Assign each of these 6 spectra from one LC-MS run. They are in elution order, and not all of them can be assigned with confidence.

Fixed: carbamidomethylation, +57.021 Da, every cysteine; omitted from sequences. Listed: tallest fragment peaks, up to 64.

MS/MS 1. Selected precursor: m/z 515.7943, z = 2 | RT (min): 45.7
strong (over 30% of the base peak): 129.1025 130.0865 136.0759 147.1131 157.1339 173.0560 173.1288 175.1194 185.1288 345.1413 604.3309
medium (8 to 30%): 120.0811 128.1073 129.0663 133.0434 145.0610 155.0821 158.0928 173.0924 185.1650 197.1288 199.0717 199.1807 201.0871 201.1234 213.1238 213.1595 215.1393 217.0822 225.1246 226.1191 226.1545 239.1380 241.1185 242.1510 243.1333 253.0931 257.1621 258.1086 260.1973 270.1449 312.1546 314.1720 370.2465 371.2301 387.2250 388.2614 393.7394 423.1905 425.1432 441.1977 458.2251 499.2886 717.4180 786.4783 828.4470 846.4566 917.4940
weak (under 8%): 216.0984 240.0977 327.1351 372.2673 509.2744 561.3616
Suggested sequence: IAELSEQLK
ID confidence: high, 99%
Modifications: none
Elemental formula: C45H79N11O16
Mass error: +3.3 ppm
Share of listed intensity explained: 46%
Identified fragments: y1-H2O+ (129.1025), y1-NH3+ (130.0865), y1+ (147.1131), a2+ (157.1339), b2+ (185.1288), y2+ (260.1973), b3+ (314.1720), internal SEQ (345.1413), y3-H2O+ (370.2465), y3-NH3+ (371.2301), internal LSEQ (458.2251), y4-H2O+ (499.2886), y5+ (604.3309), y6+ (717.4180), y7-H2O+ (828.4470), y7+ (846.4566), y8+ (917.4940)

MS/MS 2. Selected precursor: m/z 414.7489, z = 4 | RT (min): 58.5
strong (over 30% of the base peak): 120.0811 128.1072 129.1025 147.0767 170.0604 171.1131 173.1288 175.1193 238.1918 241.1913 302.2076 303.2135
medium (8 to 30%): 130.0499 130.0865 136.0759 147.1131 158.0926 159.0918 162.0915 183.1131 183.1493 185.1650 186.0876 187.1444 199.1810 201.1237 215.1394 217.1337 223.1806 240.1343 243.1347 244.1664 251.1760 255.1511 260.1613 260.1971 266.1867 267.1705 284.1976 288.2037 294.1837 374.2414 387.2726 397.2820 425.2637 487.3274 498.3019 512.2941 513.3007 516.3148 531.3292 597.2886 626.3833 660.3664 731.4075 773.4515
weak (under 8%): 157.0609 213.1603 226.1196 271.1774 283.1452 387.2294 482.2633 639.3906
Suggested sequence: IKEVNSLVLELDKR
ID confidence: medium, 75%
Identified fragments: y1-NH3+ (158.0926), y1+ (175.1193), y2+ (303.2135), y6++ (387.2294), y4+ (531.3292), y5+ (660.3664), y6+ (773.4515)

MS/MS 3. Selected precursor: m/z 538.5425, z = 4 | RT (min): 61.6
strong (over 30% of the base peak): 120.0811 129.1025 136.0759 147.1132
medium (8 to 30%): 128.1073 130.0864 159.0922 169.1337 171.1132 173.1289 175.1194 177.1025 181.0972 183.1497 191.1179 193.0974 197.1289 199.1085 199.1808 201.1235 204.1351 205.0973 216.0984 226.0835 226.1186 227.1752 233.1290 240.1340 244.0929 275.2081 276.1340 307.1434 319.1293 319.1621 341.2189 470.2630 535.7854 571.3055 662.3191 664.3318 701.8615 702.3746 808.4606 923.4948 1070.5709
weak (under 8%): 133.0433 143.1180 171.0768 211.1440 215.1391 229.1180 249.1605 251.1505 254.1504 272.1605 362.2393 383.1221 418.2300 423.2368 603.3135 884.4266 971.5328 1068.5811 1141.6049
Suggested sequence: IINEPTAASLAFGFNKDSKK
ID confidence: fairly high, 90%
Modifications: none
Elemental formula: C97H155N25O30
Mass error: +1.7 ppm
Share of listed intensity explained: 44%
Identified fragments: imm(F) (120.0811), y1-H2O+ (129.1025), y1-NH3+ (130.0864), y1+ (147.1132), a2+ (199.1808), b2+ (227.1752), internal ASL-H2O (254.1504), internal ASL (272.1605), y2+ (275.2081), internal AFG (276.1340), b3+ (341.2189), y3+ (362.2393), b4+ (470.2630), y9++ (535.7854), y10++ (571.3055), y6-NH3+ (702.3746), y8+ (923.4948), y9+ (1070.5709), y10+ (1141.6049)

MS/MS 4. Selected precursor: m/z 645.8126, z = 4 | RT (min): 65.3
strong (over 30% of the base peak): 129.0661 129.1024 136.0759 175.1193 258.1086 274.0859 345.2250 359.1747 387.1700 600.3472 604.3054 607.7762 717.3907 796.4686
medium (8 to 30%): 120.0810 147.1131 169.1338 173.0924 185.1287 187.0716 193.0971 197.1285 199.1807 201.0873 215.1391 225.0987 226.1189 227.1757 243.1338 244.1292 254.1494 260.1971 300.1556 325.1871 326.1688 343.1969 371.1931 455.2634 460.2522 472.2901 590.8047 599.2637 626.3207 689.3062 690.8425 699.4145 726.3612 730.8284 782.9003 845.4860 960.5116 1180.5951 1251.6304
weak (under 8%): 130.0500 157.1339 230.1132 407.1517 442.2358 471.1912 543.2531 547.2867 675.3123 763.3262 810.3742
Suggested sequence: HSDNKIDFQEYM[+15.9949]IM[+15.9949]PVGAPSIR
ID confidence: fairly high, 90%
Modifications: oxidation on M12 and oxidation on M14
Elemental formula: C112H174N30O36S2
Mass error: +2.5 ppm
Share of listed intensity explained: 32%
Identified fragments: imm(F) (120.0810), imm(Y) (136.0759), y1+ (175.1193), b2+ (225.0987), internal GAP (226.1189), internal PVG (254.1494), internal PVGA (325.1871), y4-NH3+ (455.2634), y4+ (472.2901), b9++ (543.2531), b10-NH3++ (599.2637), y6+ (600.3472), b10++ (607.7762), b11++ (689.3062), y7+ (699.4145), y8+ (796.4686), b7+ (810.3742)

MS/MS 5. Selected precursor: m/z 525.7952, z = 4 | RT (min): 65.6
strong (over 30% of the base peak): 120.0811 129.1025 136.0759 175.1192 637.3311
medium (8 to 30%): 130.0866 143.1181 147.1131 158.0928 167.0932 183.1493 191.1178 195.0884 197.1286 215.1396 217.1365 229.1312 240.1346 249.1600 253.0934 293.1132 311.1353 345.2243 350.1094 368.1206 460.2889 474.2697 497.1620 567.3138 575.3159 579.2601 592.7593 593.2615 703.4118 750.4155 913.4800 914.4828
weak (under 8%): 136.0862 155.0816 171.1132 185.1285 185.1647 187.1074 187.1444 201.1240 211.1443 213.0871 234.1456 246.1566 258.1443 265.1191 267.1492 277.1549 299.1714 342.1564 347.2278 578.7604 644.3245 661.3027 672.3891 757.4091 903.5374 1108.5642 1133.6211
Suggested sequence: GIEKSELPLTESLKDTIAR
ID confidence: high, 99%
Modifications: none
Elemental formula: C91H158N24O32
Mass error: +2.0 ppm
Share of listed intensity explained: 17%
Identified fragments: a2+ (143.1181), y1-NH3+ (158.0928), b2+ (171.1132), y1+ (175.1192), y2-NH3+ (229.1312), y2+ (246.1566), b5++ (258.1443), y4+ (460.2889), y10++ (567.3138), y5+ (575.3159), b6+ (644.3245), y6+ (703.4118), b7+ (757.4091), y10+ (1133.6211)

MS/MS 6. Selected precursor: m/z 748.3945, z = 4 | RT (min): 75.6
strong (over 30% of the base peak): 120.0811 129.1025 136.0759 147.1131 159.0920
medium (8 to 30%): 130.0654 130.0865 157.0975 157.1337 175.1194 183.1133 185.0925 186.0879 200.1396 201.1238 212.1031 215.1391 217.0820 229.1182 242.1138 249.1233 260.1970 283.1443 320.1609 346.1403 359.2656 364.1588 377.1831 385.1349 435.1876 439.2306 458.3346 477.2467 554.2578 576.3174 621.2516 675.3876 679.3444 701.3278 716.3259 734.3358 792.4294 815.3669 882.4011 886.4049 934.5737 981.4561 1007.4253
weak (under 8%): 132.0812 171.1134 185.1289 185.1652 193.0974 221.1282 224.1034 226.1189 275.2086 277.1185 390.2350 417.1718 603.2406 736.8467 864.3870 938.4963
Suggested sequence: IDADTFAITPSGYGYENLKPEHIVVLK
ID confidence: fairly high, 90%
Modifications: none
Elemental formula: C138H212N32O42
Mass error: +1.7 ppm
Share of listed intensity explained: 50%
Identified fragments: imm(F) (120.0811), y1-H2O+ (129.1025), y1-NH3+ (130.0865), imm(Y) (136.0759), y1+ (147.1131), a2+ (201.1238), internal PSG-H2O (224.1034), b2+ (229.1182), internal PSG (242.1138), y2+ (260.1970), internal TFA (320.1609), y3+ (359.2656), internal PEH (364.1588), internal ADTF (435.1876), y4+ (458.3346), internal PEHI (477.2467), internal PEHIV (576.3174), internal PEHIVV (675.3876), b7-H2O+ (716.3259), b7+ (734.3358), y8+ (934.5737)
Probable co-eluting peptide: LVHEEALVIPNYYTDFYR (3+, m/z 748.05): y1+ (175.1194), b6+ (679.3444), y5+ (701.3278), b7+ (792.4294), y6+ (864.3870)

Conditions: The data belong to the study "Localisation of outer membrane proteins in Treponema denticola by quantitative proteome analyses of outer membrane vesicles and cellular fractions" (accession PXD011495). The sample is from Treponema denticola ATCC 35405. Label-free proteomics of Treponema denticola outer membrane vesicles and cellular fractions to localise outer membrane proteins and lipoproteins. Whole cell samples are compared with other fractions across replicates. Proteolysis: trypsin. Run on Q Exactive, fragmented with HCD.